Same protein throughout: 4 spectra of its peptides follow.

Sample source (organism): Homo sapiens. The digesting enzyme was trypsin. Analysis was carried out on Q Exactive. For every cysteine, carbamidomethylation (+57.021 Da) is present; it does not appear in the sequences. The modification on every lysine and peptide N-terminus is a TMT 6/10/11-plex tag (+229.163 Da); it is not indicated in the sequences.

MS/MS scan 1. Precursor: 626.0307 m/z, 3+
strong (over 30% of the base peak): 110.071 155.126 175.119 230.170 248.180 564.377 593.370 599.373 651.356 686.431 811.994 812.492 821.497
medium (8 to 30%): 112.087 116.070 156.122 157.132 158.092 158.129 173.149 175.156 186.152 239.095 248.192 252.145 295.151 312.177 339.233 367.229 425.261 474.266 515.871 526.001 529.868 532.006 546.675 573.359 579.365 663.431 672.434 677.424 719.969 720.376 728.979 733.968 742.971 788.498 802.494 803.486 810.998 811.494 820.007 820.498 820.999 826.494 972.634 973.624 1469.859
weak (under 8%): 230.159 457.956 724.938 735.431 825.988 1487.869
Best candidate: NKKS(+79.97)PEIHR, probability 99%
Marked peaks: 110.071: Imm-H, 112.087: Imm-R-NH3, 158.092: y1-NH3, 175.119: y1, 230.170: intact tag, 295.151: y2-NH3, 312.177: y2, 425.261: y3, 529.868: b3++, 564.377: b4-H3PO4++, 593.370: prec-H3PO4+++, 651.356: y5, 677.424: b6-H3PO4++, 720.376: y6-H3PO4, 733.968: b7-H3PO4++, 802.494: b8-H3PO4++

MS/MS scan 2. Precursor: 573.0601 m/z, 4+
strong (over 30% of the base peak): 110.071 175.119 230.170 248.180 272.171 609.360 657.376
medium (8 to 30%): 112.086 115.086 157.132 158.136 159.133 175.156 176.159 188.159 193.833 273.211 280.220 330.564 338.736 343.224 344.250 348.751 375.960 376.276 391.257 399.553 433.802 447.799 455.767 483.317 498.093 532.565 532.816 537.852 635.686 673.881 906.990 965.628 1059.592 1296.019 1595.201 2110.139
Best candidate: KHGLAHDEM(+15.99)KS(+79.97)PR, probability 99%
Marked peaks: 110.071: Imm-H, 112.086: Imm-R-NH3, 175.119: y1, 230.170: intact tag, 272.171: y2, 391.257: b3++, 447.799: b4++, 483.317: b5++, 609.360: b7++, 673.881: b8++, 965.628: b5

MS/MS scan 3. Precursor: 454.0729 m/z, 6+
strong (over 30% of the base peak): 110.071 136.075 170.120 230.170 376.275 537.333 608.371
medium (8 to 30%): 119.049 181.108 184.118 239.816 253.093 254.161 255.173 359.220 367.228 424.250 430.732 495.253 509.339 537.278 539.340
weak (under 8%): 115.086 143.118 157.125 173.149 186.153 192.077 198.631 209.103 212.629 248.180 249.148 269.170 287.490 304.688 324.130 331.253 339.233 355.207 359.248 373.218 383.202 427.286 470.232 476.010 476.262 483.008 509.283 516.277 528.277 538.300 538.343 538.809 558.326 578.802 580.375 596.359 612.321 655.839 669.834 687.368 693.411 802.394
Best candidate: HGLAHDEMKS(+79.97)PREPGYK, probability 99%
Marked peaks: 110.071: Imm-H, 136.075: Imm-Y, 181.108: internal-AH-CO, 184.118: b1++, 209.103: internal-AH, 212.629: b2++, 230.170: intact tag, 249.148: b5+++, 253.093: internal-HD, 254.161: internal-PR, 269.170: b3++, 287.490: b6+++, 304.688: b4++, 324.130: internal-AHD, 339.233: a1, 359.248: y1-NH3, 367.228: b1, 373.218: b5++, 376.275: y1, 383.202: internal-PRE, 424.250: b2, 430.732: b6++, 495.253: b7++, 509.339: a3, 537.278: internal-PREPG, 537.333: b3, 539.340: y2, 580.375: a4, 596.359: y3, 608.371: b4, 693.411: y4

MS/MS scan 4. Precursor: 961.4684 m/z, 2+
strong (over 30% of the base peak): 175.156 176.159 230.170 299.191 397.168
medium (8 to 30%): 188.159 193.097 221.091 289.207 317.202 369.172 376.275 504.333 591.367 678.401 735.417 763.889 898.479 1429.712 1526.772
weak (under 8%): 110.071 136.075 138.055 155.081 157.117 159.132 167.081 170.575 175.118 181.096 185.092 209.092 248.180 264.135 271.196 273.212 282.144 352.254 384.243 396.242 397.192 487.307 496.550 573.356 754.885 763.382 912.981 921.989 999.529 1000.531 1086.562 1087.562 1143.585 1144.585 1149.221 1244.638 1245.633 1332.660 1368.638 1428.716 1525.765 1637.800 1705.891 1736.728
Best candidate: S(+79.97)PPSTGSTYGSSQK, probability 99%
Marked peaks: 136.075: Imm-Y, 230.170: intact tag, 264.135: internal-PPS-H2O, 282.144: internal-PPS, 369.172: a1, 376.275: y1, 396.242: b2-H3PO4, 397.168: b1, 487.307: y2-NH3, 504.333: y2, 573.356: y3-H2O, 591.367: y3, 678.401: y4, 735.417: y5, 763.382: y13++, 898.479: y6, 999.529: y7, 1000.531: y7 M+1, 1086.562: y8, 1087.562: y8 M+1, 1143.585: y9, 1144.585: y9 M+1, 1244.638: y10, 1245.633: y10 M+1, 1428.716: y12, 1525.765: y13

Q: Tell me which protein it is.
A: Thyroid hormone receptor-associated protein 3 (THRAP3, Q9Y2W1).

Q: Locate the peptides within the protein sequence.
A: SPPSTGSTYGSSQK (320-333), NKKSPEIHR (669-677), KHGLAHDEMKSPR (688-700), HGLAHDEMKSPREPGYK (689-705).

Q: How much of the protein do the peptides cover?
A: Sequence coverage is 4% (41 of 955 residues).